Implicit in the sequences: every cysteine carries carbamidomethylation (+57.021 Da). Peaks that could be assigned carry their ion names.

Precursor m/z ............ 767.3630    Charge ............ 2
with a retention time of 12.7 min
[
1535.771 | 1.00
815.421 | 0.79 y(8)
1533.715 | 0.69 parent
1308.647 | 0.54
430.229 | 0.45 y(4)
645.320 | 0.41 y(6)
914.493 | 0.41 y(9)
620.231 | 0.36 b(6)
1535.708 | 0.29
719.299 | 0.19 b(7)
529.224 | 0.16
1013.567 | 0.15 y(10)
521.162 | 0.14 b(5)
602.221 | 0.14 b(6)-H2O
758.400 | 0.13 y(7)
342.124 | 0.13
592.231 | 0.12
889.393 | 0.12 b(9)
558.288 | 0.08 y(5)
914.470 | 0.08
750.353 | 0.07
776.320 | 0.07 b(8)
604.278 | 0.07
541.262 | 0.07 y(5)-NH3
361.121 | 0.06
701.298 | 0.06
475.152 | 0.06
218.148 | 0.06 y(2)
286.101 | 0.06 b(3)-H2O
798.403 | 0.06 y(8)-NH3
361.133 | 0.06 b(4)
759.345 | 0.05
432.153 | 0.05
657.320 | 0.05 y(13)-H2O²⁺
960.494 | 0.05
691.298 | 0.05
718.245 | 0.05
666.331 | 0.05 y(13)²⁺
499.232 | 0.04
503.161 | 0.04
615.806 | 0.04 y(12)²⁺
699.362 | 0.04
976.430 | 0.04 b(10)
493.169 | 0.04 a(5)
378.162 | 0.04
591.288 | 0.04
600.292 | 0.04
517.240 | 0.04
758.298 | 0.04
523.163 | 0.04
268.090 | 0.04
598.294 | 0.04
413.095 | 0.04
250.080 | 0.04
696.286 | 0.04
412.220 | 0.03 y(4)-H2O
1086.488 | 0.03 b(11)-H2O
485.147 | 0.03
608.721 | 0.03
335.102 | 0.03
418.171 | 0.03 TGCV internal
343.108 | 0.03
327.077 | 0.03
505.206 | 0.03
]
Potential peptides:
* DSTGCVVGLSQPDAK (prob. 0.99)
Calculated mass: 1532.7141 Da; Mass error: -1.7 ppm; Bonds covered: 11 of 14; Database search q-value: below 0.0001; Species: Saccharomyces cerevisiae; Neutral mass: 1532.711 Da

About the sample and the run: This one is from Saccharomyces cerevisiae. Isolated vacuoles digested with the iST kit; label-free DDA-PASEF on a timsTOF Pro; searched against UniProt yeast with PEAKS Studio X at 1% FDR. Protease for the digest: trypsin. Instrument used: timsTOF Pro.